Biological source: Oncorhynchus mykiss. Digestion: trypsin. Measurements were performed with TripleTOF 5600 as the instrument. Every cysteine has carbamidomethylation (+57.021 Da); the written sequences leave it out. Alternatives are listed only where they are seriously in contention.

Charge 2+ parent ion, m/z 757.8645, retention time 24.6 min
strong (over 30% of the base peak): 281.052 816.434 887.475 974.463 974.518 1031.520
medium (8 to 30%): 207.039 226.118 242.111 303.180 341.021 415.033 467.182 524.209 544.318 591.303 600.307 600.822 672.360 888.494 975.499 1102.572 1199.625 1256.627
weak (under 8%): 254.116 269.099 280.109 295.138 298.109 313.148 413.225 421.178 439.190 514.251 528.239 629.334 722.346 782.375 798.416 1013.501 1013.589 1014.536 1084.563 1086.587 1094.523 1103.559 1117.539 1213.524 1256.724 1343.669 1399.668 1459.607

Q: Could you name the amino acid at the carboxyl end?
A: Arginine [R].

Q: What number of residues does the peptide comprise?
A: Peptide length = 18 residues.

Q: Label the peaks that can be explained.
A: int. GPA (226.118), b4-18 (298.109), y3 (303.180), b6-17 (467.182), b7-17 (524.209), y6 (544.318), y14-18^2+ (591.303), y14^2+ (600.307), y9-18 (798.416), y9 (816.434), y10 (887.475), y11 (974.518), y12-18 (1013.501), y12 (1031.520), y13-18 (1084.563), y13 (1102.572), y14 (1199.625), y15 (1256.627), y16 (1343.669)

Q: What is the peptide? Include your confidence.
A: GNSGPAGSAGSQGAIGAR
Confidence: 99%

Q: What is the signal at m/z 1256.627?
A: m/z 1256.627 is y15: the last 15 residues (GPAGSAGSQGAIGAR), charge 1+.

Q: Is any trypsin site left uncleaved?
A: It has none.

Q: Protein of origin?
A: Collagen alpha-2(I) chain (col1a2, O93484), residues 586 to 603; the same sequence is also encoded elsewhere (other genes: 14).

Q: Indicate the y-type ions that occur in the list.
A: y3, y6, y9, y10, y11, y12, y13, y14, y15 and y16.